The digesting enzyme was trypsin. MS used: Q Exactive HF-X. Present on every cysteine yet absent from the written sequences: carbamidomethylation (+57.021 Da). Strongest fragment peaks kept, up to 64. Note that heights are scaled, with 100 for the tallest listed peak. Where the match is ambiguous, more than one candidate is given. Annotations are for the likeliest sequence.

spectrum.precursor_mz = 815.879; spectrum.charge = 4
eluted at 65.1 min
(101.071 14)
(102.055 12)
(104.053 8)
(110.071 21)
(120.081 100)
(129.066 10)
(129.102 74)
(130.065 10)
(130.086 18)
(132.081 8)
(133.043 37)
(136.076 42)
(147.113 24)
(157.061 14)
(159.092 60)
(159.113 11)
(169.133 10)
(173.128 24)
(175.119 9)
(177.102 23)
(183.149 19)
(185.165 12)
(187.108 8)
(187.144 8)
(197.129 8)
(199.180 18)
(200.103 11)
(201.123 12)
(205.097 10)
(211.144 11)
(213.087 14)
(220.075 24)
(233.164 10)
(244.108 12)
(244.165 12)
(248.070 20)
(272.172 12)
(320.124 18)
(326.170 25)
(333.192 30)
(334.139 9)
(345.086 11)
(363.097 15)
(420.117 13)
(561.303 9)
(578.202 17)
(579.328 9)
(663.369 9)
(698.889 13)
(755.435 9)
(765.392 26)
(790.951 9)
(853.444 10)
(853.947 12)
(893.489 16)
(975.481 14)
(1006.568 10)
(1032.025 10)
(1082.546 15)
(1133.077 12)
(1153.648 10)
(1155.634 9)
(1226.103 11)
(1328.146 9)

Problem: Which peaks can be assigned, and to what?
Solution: 102.055 E immonium, 104.053 M immonium, 110.071 H immonium, 120.081 F immonium, 129.102 y1-H2O, 130.086 y1-NH3, 133.043 a1, 147.113 y1, 159.092 W immonium, 177.102 internal GF-CO, 205.097 internal GF, 220.075 a2, 244.108 internal GW, 248.070 b2, 320.124 internal GFD, 333.192 y2, 334.139 internal FDA, 345.086 b3-H2O, 363.097 b3, 420.117 b4, 579.328 y4, 765.392 y6, 853.444 y14(2+), 853.947 y14(2+) iso1, 893.489 y7, 975.481 y16(2+), 1006.568 y8, 1032.025 y17(2+), 1082.546 y18(2+), 1133.077 y19(2+), 1153.648 y9, 1226.103 y21(2+), 1328.146 y23(2+)

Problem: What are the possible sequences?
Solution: CSDGWGFDATTLDEHGNMLFLKGEFVWK (confidence 0.99)

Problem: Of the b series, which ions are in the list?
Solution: b2, b3 and b4.